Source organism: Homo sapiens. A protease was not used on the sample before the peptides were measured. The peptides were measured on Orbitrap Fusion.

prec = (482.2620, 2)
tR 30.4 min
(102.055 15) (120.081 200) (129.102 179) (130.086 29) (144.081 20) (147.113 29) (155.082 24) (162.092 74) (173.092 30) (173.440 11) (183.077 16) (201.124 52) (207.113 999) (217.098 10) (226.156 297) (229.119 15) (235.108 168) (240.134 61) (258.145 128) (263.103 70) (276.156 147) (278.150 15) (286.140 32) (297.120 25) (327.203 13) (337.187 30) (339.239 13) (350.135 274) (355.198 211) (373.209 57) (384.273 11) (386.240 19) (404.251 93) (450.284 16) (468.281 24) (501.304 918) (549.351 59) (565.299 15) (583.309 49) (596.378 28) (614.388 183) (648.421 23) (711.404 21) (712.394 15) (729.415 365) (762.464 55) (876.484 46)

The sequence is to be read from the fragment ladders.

In neutral form, the 2+ precursor at m/z 482.2620 has a mass of 962.509 Da.

y ladder, read from the C-terminal end, beginning with water plus a proton (19.018):
y1 147.113: +128.095 = K
y2 276.156: +129.043 = E
y3 404.251: +128.095 = K
y4 501.304: +97.053 = P
y5 614.388: +113.084 = L/I
y6 729.415: +115.027 = D
y7 876.484: +147.069 = F
Interval from the last y ion to the full peptide (MH+): 87.03 = S

We read the b series from the N-terminus, starting from a proton (1.007):
b2 235.108: +234.101 = a gap that may be A + Y, or F + S, or H + P (this step gives no order)
b3 350.135: +115.027 = D

Matched to SFDIPKEK, 962.507 Da calc. The mass differences alone cannot distinguish L from I.

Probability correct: 99%
Peak labels: Imm-E (102.055); Imm-F (120.081); y1-H2O (129.102); y1-NH3 (130.086); y1 (147.113); internal-DI-CO (201.124); a2 (207.113); b2-H2O (217.098); internal-PK (226.156); internal-DI (229.119); b2 (235.108); y2-H2O (258.145); internal-FD (263.103); y2 (276.156); internal-PKE-H2O (337.187); internal-IPK (339.239); b3 (350.135); internal-PKE (355.198); y3-H2O (386.240); y3 (404.251); internal-IPKE (468.281); y4 (501.304); y5-H2O (596.378); y5 (614.388); y6-H2O (711.404); y6-NH3 (712.394); y6 (729.415); y7 (876.484)